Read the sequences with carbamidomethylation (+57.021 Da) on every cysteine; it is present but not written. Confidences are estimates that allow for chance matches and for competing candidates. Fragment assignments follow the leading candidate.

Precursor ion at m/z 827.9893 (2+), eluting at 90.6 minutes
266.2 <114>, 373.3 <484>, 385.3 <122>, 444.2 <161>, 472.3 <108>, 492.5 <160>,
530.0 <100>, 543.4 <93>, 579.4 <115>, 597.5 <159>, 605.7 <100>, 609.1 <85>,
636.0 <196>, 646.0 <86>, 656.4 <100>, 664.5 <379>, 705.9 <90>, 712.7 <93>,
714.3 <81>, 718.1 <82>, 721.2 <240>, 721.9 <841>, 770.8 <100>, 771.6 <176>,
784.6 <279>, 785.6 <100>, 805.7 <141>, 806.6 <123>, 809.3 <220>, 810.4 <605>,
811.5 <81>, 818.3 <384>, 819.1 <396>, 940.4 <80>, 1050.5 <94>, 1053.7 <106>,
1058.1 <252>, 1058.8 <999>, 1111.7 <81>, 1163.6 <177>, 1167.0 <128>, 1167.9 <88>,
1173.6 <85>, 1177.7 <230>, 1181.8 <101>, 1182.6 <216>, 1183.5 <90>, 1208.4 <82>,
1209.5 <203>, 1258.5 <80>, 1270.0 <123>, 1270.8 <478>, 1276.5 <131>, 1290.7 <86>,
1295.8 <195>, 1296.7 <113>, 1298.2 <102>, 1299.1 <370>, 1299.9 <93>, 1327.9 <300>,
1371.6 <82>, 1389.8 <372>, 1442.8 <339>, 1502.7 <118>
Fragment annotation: y2 (266.2) | y4 (492.5) | y9 (1058.8) | y9++ (530.0) | y11 (1270.8) | y11++ (636.0) | y12 (1327.9) | y12++ (664.5) | y13 (1442.8) | y13++ (721.9) | y14++ (771.6) | b4 (385.3) | b10 (1050.5) | b11 (1163.6) | b13 (1389.8) | parent-H2O++ (819.1)
What it could be:
- IVDGPDPENIILILK[Label:13C(6)], probability 0.99
PTMs: a heavy SILAC label on K15 | Molecular formula: C70[13C]6H129N17O23 | Mass error: -0.5 ppm | Intensity explained: 42% | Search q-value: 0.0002 | Protein match: DnaJ heat shock protein family (Hsp40) member C13 (Dnajc13, D4AFX7) | Position in protein: 1365-1379 | Taxon: Mus musculus | Measured neutral mass: 1653.964 Da | Residues the ladder does not order: P5-D6, P7-I10, L14-K15

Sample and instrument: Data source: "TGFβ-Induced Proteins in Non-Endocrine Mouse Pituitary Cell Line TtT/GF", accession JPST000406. Origin (species): Mus musculus. Sample details: strain: TtT/GF; material: cultured cells; silac mix: vehicle (light) and SB431542 TGFβ receptor I inhibitor (heavy); fraction: fraction 2. The sample was digested using trypsin. MS instrument: LTQ Orbitrap. Fragment masses are of low resolution, good to about 0.5 m/z.